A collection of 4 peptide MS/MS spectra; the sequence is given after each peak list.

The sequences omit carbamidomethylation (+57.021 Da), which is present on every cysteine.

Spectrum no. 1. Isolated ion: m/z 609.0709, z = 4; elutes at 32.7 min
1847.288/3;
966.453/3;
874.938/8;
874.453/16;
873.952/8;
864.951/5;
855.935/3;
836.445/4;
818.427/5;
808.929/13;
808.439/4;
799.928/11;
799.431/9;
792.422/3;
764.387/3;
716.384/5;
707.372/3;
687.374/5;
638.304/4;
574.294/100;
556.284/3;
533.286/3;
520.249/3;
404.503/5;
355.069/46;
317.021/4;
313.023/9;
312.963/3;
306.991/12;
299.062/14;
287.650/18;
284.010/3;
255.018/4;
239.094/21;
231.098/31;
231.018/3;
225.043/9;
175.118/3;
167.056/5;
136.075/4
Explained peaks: 175.12 -> y1 +R, 574.29 -> y5, 287.65 -> y5(2+), 818.43 -> y7 +MI, 687.37 -> b6, 716.38 -> b13(2+), 808.44 -> b15(2+) +PS, 873.95 -> b16(2+) +M, 556.28 -> y5-H2O, 707.37 -> b13-H2O(2+), 799.43 -> b15-H2O(2+), 799.93 -> b15-NH3(2+), 864.95 -> b16-H2O(2+), 231.10 -> int ET, 874.45 -> b16(2+) iso1
Call: KVHHANLTKAETTPSMIPSQSR
Reliability: 0.90
Modifications: none

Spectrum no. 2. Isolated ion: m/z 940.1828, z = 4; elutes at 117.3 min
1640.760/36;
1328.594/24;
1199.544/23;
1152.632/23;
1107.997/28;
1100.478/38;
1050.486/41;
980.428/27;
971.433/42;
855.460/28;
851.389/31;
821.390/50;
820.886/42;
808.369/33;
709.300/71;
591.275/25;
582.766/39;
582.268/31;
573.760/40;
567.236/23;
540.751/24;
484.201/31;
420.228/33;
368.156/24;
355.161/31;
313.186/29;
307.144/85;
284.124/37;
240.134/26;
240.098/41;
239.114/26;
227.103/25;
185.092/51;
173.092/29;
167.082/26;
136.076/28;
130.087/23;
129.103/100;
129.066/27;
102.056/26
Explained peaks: 307.14 -> y2 +CK, 420.23 -> y3 +L, 709.30 -> y5 +CE, 808.37 -> y6 +V, 971.43 -> y7 +Y, 1100.48 -> y8 +E, 1328.59 -> y10 +EV, 1640.76 -> y13 +PSK, 820.89 -> y13(2+), 1050.49 -> y18(2+), 1199.54 -> b11, 1108.00 -> b22(2+), 129.10 -> y1-H2O, 130.09 -> y1-NH3, 239.11 -> b2-H2O, 240.10 -> b2-NH3, 368.16 -> b3-H2O, 851.39 -> b8-NH3, 980.43 -> b9-NH3, 540.75 -> b10-H2O(2+), 591.28 -> b11-H2O(2+), 129.07 -> int GA, 167.08 -> int PS-H2O, 173.09 -> int TA, 185.09 -> int PS, 227.10 -> int PE, 284.12 -> int PEG, 313.19 -> int PSK, 355.16 -> int PEGA, 484.20 -> int PEGAE, 102.06 -> imm. E, 136.08 -> imm. Y, 821.39 -> y13(2+) iso1
Call: QQEKPEGAETTAATTN(deam)GSLSDPSKEVEYVCELCK
Reliability: 0.90
Modifications: deamidation on N16

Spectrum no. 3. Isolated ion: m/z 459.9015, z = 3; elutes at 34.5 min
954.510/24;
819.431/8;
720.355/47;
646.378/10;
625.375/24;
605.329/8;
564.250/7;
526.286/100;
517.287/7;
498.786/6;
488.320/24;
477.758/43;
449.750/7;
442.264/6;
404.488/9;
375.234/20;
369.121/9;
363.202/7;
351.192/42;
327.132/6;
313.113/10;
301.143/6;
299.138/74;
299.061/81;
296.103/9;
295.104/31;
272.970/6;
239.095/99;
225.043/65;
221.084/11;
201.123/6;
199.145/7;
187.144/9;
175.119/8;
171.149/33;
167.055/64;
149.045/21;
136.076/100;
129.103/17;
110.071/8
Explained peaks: 175.12 -> y1 +R, 375.23 -> y3 +IS, 488.32 -> y4 +L, 625.38 -> y5 +H, 954.51 -> y9, 477.76 -> y9(2+), 526.29 -> y10(2+) +P, 351.19 -> y10(3+), 327.13 -> b2 +YY, 517.29 -> y10-H2O(2+), 299.14 -> a2, 201.12 -> int IS, 564.25 -> int PGGSQH, 110.07 -> imm. H, 136.08 -> imm. Y
Call: YYPGGSQHLISR
Reliability: 0.99
Modifications: none

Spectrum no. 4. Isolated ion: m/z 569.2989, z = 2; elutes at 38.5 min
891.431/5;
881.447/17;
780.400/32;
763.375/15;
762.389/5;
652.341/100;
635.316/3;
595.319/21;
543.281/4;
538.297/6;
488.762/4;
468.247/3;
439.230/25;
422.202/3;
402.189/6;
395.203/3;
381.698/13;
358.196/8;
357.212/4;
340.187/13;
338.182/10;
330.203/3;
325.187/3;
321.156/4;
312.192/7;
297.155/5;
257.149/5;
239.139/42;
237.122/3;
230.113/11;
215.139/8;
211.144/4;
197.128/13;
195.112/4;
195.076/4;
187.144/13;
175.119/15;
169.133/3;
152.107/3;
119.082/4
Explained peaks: 175.12 -> y1 +R, 338.18 -> y2 +Y, 439.23 -> y3 +T, 538.30 -> y4 +V, 595.32 -> y5 +G, 652.34 -> y6 +G, 780.40 -> y7 +Q, 881.45 -> y8 +T, 257.15 -> b2 +(ac)-TL, 358.20 -> b3 +T, 543.28 -> b5 +QG, 321.16 -> y2-NH3, 422.20 -> y3-NH3, 635.32 -> y6-NH3, 762.39 -> y7-H2O, 763.38 -> y7-NH3, 381.70 -> y7-H2O(2+), 488.76 -> y9-H2O(2+), 239.14 -> b2-H2O, 340.19 -> b3-H2O, 468.25 -> b4-H2O, 330.20 -> a3, 187.14 -> int LT-CO, 197.13 -> int LT-H2O, 215.14 -> int LT, 230.11 -> int TQ
Call: (ac)-TLTQGGVTYR
Reliability: 0.99
Modifications: acetylation on the N-terminus

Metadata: The sample analysed here came from Homo sapiens. The peptides result from digestion with trypsin. Precursors were fragmented using HCD.